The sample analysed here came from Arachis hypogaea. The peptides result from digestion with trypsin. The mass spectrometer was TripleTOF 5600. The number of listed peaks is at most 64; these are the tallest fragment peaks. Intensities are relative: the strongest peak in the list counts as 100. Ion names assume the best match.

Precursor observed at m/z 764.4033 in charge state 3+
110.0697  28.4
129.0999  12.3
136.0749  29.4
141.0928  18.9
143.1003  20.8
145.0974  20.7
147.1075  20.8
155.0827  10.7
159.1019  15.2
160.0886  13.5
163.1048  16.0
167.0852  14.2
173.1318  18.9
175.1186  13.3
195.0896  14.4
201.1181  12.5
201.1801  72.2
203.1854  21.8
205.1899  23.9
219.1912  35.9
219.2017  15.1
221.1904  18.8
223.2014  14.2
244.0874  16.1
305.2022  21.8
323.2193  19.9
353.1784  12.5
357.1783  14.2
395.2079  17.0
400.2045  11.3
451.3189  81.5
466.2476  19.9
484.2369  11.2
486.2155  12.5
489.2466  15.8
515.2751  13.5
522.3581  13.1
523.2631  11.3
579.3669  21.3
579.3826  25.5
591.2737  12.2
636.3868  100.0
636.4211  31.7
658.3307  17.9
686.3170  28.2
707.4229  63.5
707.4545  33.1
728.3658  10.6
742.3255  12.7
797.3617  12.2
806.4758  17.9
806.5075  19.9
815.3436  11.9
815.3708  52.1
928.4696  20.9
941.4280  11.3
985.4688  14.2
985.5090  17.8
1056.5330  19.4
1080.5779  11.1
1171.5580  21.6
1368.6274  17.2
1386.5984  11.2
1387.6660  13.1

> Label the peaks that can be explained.
451.3189: y1 +K[iTRAQ8plex], 522.3581: y2 +A, 579.3826: y3 +G, 636.3868: y4 +G, 707.4229: y5 +A, 806.5075: y6 +V, 395.2079: b4, 466.2476: b5 +A, 523.2631: b6 +G, 686.3170: b7 +Y, 815.3708: b8 +E, 928.4696: b9 +L, 985.4688: b10 +G, 1171.5580: b12 +AD, 797.3617: b8-H2O, 484.2369: b10-H2O^2, 1368.6274: b15-H2O, 173.1318: a2, 658.3307: a7, 195.0896: internal GH, 357.1783: internal LGAD, 110.0697: immonium H, 136.0749: immonium Y

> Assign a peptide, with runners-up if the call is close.
TVGHAGYELGADASGVVAGGAK[iTRAQ8plex]
Posterior probability: 99%

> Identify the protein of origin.
Uncharacterized protein (DS421_19g665770, A0A6B9VBK0), residues 44 to 65.

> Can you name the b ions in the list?
b4, b5, b6, b7, b8, b9, b10 and b12.

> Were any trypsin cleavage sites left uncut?
None were missed.

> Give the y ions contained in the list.
y1, y2, y3, y4, y5 and y6.